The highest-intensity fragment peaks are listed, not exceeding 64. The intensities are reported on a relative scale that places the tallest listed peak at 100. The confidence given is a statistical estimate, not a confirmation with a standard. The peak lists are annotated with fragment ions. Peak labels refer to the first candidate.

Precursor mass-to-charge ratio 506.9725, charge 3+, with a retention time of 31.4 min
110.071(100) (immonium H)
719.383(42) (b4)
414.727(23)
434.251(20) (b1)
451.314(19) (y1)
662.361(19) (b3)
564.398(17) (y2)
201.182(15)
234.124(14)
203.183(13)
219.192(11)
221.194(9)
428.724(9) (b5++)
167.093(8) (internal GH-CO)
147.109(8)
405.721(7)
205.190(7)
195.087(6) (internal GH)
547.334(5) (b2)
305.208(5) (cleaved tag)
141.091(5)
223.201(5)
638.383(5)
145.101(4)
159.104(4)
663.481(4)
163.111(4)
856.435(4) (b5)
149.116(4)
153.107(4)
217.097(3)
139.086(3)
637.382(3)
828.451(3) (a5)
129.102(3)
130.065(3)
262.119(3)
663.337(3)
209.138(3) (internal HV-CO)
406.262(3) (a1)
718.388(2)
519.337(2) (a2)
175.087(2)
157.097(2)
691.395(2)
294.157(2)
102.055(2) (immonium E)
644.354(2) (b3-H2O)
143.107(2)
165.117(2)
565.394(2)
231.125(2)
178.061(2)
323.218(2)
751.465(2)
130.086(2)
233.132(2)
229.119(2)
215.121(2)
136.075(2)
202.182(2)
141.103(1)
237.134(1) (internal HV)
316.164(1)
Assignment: (itraq8)-ELDGHVLK(itraq8)
Posterior probability: 99%
Monoisotopic mass: 1517.9027 Da
Explained intensity: 57%
Order not fixed by the main ion series: none

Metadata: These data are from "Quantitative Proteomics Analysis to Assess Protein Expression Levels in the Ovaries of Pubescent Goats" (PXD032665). The sample analysed here came from Capra hircus. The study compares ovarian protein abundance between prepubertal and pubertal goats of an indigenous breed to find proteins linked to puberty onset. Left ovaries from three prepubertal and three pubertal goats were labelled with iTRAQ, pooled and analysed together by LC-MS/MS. The sample: strain: Anhui white goat; material: ovary; itraq mix: prepubertal and pubertal ovaries. Proteins were proteolysed with trypsin. Instrument of acquisition: Q Exactive HF.